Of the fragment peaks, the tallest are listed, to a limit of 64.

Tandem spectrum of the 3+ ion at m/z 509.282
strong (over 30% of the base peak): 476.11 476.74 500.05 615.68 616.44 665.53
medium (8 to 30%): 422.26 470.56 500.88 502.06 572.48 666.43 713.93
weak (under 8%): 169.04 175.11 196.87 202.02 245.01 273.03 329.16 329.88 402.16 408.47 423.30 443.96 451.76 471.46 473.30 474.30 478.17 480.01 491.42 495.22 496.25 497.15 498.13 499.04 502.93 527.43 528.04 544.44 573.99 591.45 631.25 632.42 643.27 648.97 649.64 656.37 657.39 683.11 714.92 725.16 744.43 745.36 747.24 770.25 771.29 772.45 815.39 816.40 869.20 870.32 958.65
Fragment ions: 402.16 (y3 +VKR), 473.30 (y4 +A), 657.39 (y6 +LA), 772.45 (y7 +D), 422.26 (y8^2 +A), 572.48 (y11^2 +GQD), 615.68 (y12^2 +S), 665.53 (y13^2 +V), 713.93 (y14^2 +P), 476.11 (y14^3), 196.87 (b2 +VP), 683.11 (b7), 869.20 (b9 +AD), 169.04 (a2), 474.30 (y4 M+1), 870.32 (b9 M+1)
Proposed sequence: VPVSGQDADLAAVKR, probability 99%
Formula: C65H112N20O22
Calculated monoisotopic mass: 1524.8260 Da
Share of listed intensity explained: 45%
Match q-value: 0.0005
Precursor neutral mass: 1524.824 Da
Residues the ladder does not order: G5-D7, L10-A11, V13-R15

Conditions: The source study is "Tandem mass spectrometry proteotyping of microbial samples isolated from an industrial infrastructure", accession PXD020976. Protease for the digest: trypsin. Instrument of acquisition: LTQ Orbitrap. Expect fragment mass errors of up to 0.5 m/z.